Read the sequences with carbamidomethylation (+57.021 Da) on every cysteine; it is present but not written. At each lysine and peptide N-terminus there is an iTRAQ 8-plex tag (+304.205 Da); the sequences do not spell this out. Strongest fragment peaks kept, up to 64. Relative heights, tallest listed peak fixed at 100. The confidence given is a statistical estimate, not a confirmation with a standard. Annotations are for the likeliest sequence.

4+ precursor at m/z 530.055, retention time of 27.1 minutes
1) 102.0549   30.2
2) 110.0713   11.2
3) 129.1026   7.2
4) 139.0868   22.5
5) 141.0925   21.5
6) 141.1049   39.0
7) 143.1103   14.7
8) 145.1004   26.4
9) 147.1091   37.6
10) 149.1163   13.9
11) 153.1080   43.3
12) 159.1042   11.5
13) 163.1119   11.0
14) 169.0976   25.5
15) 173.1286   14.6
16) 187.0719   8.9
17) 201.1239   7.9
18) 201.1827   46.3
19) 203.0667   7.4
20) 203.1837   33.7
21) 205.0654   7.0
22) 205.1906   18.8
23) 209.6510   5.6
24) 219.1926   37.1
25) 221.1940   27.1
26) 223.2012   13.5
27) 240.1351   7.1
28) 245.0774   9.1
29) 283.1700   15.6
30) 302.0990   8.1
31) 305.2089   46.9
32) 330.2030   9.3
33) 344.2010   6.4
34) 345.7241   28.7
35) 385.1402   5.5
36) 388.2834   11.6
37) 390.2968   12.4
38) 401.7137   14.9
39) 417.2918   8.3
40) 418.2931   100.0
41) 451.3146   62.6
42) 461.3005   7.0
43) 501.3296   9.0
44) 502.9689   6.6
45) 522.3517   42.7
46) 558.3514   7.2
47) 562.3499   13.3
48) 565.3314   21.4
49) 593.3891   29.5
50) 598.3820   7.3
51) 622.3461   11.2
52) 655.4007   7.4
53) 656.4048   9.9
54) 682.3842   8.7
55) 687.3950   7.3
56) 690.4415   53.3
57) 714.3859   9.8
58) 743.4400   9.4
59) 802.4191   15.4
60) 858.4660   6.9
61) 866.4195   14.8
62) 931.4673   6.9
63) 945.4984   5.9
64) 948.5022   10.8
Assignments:
451.31: y1 +K
522.35: y2 +A
593.39: y3 +A
690.44: y4 +P
345.72: y4^2+
418.29: b1 +L
565.33: b2 +M(ox)
622.35: b3 +G
866.42: b5 +ED
714.39: b7^2+ +EK
501.33: b2-CH4SO
558.35: b3-CH4SO
687.40: b4-CH4SO
802.42: b5-CH4SO
931.47: b6-CH4SO
390.30: a1
240.14: internal-PAA
302.10: internal-GED
102.05: imm. E
305.21: cleaved tag
Sequence: LM(ox)GEDEKPAAK
Est. probability: 0.99
Lower-ranked matches: nothing close
Modified residues: oxidation on M2; Elemental formula: C71[13C]21H157N22[15N]3O28S; Calculated mass: 2116.1966 Da; Explained intensity: 43%; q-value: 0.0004; Species: Capra hircus

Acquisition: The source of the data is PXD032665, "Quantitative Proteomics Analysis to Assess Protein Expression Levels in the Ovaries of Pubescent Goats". organism=Capra hircus. The sample: strain: Anhui white goat; material: ovary; itraq mix: prepubertal and pubertal ovaries. Protein digestion was performed with trypsin. MS instrument: Q Exactive HF.